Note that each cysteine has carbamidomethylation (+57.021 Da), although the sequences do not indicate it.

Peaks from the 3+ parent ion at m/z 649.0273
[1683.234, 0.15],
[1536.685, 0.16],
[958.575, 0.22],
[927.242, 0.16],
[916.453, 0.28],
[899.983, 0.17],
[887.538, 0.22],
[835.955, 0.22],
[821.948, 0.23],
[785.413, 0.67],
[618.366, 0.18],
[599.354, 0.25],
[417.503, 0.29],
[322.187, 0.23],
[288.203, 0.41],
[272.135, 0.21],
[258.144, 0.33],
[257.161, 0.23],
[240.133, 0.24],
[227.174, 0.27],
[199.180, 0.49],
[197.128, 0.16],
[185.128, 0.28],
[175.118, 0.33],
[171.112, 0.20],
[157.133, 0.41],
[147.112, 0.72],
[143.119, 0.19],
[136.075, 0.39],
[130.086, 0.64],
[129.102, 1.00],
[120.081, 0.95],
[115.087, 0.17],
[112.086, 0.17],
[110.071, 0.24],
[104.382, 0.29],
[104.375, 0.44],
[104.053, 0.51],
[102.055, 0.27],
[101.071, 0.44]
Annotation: 101.071 (imm. Q) | 102.055 (imm. E) | 104.053 (imm. M) | 112.086 (imm. R-NH3) | 120.081 (imm. F) | 129.102 (y1-H2O) | 130.086 (y1-NH3) | 147.112 (y1) | 157.133 (internal AL-CO) | 185.128 (internal AL) | 197.128 (internal PV) | 257.161 (y2-H2O) | 258.144 (y2-NH3) | 272.135 (b2) | 599.354 (b5) | 618.366 (y5) | 785.413 (b7) | 835.955 (b15^2) | 887.538 (y7) | 899.983 (b16^2) | 916.453 (b8) | 958.575 (y8)
Ranked matches:
- RDITIEGMAALRPVFQK - high, 99%
Modifications: none; Chemical formula: C86H145N25O24S; Intensity explained: 64%; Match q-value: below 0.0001; Protein's organism: Bordetella bronchiseptica; Precursor neutral mass: 1944.060 Da

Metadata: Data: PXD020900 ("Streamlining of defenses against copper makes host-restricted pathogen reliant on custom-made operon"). Origin (species): Bordetella bronchiseptica. Sample conditions: material: cells; medium: Stainer-Scholte medium. Peptides were produced with trypsin as the protease. Mass spectrometer used: Q Exactive.